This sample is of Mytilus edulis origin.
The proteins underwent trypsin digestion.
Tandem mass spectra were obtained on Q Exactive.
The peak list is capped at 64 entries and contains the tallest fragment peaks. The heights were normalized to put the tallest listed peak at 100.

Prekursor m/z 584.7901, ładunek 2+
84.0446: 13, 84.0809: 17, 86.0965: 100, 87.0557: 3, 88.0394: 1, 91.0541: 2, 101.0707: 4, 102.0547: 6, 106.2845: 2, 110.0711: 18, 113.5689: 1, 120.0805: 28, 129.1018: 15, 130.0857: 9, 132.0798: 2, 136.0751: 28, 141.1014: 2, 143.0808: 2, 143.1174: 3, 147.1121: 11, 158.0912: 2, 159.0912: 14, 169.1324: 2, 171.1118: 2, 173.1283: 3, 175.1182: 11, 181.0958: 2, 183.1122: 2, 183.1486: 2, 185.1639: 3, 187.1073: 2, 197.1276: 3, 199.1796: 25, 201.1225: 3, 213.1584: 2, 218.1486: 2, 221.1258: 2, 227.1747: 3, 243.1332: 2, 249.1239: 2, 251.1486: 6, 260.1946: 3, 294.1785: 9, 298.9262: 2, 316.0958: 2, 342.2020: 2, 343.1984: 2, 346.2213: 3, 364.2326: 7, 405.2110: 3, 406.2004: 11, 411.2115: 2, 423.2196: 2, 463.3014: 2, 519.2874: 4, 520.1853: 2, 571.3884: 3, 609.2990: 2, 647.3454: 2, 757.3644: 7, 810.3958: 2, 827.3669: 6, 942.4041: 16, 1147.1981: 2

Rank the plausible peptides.
LLDSMWEFK, almost certain

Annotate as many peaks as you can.
147.1121 y1 | 294.1785 y2 | 423.2196 y3 | 609.2990 y4 | 827.3669 y6 | 942.4041 y7 | 227.1747 b2 | 342.2020 b3 | 129.1018 y1-H2O | 130.0857 y1-NH3 | 405.2110 y3-H2O | 406.2004 y3-NH3 | 199.1796 a2 | 520.1853 internal-DSMW | 84.0446 imm E-H2O | 84.0809 imm K-NH3 | 86.0965 imm L/I | 88.0394 imm D | 102.0547 imm E | 120.0805 imm F | 159.0912 imm W

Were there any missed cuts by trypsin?
No, none.